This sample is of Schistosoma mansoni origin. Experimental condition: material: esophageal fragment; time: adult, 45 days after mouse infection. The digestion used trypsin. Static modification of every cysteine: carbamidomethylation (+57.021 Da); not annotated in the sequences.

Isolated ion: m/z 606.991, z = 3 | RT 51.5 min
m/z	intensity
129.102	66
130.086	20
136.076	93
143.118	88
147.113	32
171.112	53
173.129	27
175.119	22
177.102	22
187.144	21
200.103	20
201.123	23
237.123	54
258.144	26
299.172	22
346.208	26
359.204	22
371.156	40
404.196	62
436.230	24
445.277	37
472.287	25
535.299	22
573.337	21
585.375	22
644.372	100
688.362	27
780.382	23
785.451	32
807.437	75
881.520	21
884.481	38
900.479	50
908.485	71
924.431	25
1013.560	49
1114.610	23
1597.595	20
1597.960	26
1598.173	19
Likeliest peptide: AVSPSADLGITYAQVAQK (99%)
Mods: none; Molecular formula: C80H131N21O27; Calculated mass: 1817.9523 Da; Intensity explained: 55%; Taxon: Schistosoma mansoni; Precursor neutral mass: 1817.951 Da; Stretches of unproven order: A1-V2, P4-I10, A16-Q17
Peaks accounted for: 147.113 is y1; 346.208 is y3; 445.277 is y4; 573.337 is y5; 644.372 is y6; 807.437 is y7; 908.485 is y8; 171.112 is b2; 258.144 is b3; 129.102 is y1-H2O; 130.086 is y1-NH3; 780.382 is b9-H2O; 143.118 is a2; 200.103 is internal-AQ; 299.172 is internal-AQV; 371.156 is internal-PSAD; 136.076 is immonium Y
Probably mixed in: VTLDEALISPR (2+), giving 175.119 is y1; 201.123 is b2; 359.204 is y3; 472.287 is y4; 585.375 is y5; 785.451 is y7; 900.479 is y8; 1013.560 is y9; 1114.610 is y10